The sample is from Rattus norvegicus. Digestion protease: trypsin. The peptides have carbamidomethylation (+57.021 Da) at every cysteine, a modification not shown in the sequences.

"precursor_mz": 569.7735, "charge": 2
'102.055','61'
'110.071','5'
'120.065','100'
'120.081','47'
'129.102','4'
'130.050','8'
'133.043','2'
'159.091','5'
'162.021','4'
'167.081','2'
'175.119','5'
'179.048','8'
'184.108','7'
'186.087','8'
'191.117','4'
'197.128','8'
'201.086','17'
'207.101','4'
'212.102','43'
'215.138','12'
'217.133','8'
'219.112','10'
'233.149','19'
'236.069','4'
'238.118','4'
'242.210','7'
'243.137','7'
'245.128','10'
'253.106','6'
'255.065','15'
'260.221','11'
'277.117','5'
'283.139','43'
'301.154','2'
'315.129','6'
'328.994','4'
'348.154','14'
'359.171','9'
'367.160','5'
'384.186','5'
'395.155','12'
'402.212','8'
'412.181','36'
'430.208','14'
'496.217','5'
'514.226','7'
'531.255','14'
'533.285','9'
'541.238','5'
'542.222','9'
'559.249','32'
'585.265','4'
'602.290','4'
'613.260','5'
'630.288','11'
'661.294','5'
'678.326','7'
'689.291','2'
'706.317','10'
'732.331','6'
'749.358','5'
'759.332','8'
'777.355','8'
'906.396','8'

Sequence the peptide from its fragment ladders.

The precursor appears at m/z 569.7735 with charge 2+; its neutral mass is 1137.532 Da.

Reading from the N-terminal end, the b series starts at a proton (1.007):
b2 245.128: +244.121 = perhaps F + P, or L/I + M (order unknown)
b3 359.171: +114.043 = N
b4 430.208: +71.037 = A
b5 559.249: +129.041 = E
b6 706.317: +147.068 = F
b7 777.355: +71.038 = A
b8 906.396: +129.041 = E
End of the b ladder to MH+ - H2O: 214.13 = perhaps L/I + T (order unknown)

Reading, N- to C-terminus: <244.121>NAEFAE<214.13> (unresolved stretches are given as masses).

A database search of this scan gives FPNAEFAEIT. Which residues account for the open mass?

244.121 = FP (calculated 244.121)
214.13 = IT (calculated 214.132)
The whole peptide comes to 1137.534 Da, against 1137.532 measured.

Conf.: confident
Fragment annotation:
y1-H2O: 102.055
y1: 120.065
Imm-F: 120.081
int. PN-CO: 184.108
int. NA: 186.087
int. FA-CO: 191.117
int. AE: 201.086
int. PN: 212.102
y2-H2O: 215.138
a2: 217.133
int. FA: 219.112
y2: 233.149
b2: 245.128
int. EF: 277.117
int. PNA: 283.139
int. NAE: 315.129
int. AEF: 348.154
b3: 359.171
a4: 402.212
int. PNAE: 412.181
b4: 430.208
a5: 531.255
b5-H2O: 541.238
b5-NH3: 542.222
b5: 559.249
int. PNAEFA: 630.288
a6: 678.326
b6-NH3: 689.291
b6: 706.317
a7: 749.358
b7: 777.355
b8: 906.396